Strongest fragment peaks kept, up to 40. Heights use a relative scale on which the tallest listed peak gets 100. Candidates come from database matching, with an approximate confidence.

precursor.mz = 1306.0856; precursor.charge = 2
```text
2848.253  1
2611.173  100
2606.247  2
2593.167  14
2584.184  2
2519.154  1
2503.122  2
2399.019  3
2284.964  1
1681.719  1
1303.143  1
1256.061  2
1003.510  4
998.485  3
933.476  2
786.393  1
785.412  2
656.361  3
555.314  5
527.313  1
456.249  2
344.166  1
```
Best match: LVNEVTEFAKT[Dehydrated]C[Carbamidomethyl]VADESAENC[Carbamidomethyl]DK, very low; LVNEVTEFAKTC[Carbamidomethyl]VADESAENC[Carbamidomethyl]D[Dehydrated]K, very low; LVNEVTEFAKTC[Carbamidomethyl]VAD[Dehydrated]ESAENC[Carbamidomethyl]DK, very low; LVNEVTEFAKTC[Carbamidomethyl]VADES[Dehydrated]AENC[Carbamidomethyl]DK, very low
The doubt is over which residue is modified.
Fragment ions (best match): 2284.964: y_20; 2399.019: y_21 +N; 456.249: b_4; 555.314: b_5 +V; 656.361: b_6 +T; 785.412: b_7 +E; 1003.510: b_9 +FA; 2611.173: prec

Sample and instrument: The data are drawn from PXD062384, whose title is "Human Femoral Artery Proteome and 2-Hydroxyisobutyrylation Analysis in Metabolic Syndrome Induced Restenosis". In terms of species, the sample is from Homo sapiens. Protein cleavage by trypsin. Data were collected on timsTOF Pro. Charge deconvolution was applied to those fragments whose charge was readable.